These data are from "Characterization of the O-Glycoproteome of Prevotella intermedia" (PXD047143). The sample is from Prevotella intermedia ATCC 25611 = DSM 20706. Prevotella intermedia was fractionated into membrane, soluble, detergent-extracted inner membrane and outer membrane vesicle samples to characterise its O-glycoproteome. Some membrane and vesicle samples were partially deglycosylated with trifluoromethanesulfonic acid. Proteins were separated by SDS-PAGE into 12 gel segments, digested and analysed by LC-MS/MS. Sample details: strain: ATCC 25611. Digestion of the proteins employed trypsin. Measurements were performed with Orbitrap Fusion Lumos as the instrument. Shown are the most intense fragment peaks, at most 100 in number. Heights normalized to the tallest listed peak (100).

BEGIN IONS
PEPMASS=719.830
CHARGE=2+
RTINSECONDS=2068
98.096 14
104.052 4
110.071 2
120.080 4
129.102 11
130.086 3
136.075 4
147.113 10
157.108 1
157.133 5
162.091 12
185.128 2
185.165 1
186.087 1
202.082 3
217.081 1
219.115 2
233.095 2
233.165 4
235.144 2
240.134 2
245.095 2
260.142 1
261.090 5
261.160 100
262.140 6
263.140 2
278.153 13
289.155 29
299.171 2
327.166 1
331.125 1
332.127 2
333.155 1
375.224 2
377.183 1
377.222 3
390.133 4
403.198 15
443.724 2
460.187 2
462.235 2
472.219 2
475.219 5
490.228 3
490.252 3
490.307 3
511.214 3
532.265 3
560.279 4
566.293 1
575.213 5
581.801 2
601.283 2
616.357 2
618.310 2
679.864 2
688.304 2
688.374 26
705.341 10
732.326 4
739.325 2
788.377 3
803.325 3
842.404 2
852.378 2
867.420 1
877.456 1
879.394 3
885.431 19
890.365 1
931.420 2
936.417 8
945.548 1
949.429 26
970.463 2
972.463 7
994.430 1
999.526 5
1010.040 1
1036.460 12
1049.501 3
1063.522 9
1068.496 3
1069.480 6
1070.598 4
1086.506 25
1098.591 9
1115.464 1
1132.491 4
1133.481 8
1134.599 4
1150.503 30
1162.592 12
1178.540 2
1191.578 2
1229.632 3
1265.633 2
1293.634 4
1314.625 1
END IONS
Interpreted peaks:
104.052 immonium M
129.102 y1-H2O
130.086 y1-NH3
136.075 immonium Y
147.113 y1
162.091 a1
202.082 internal-NS
245.095 internal-PM(+15.99)
261.160 a2
262.140 y2
289.155 b2
331.125 internal-SQD
332.127 internal-SPM(+15.99)
375.224 y3
403.198 b3
460.187 internal-PM(+15.99)SQ
462.235 a4
472.219 b4-H2O
475.219 y8^2+
490.228 b4
490.252 y4
575.213 internal-PM(+15.99)SQD
601.283 y5-NH3
618.310 y5
705.341 y6
788.377 y7-CH4SO
852.378 y7
885.431 y8-CH4SO
931.420 y8-H2O
949.429 y8
972.463 y9-CH4SO
1036.460 y9
1086.506 y10-CH4SO
1132.491 y10-H2O
1133.481 y10-NH3
1150.503 y10
Ranked matches:
  (+26.02)-YVNSPM(+15.99)SQDIDK, probability 0.85
Modifications: an acetaldehyde adduct on the N-terminus and oxidation on M6 | Share of listed intensity explained: 62% | Bonds covered: 10 of 11 | Stretches of unproven order: Y1-V2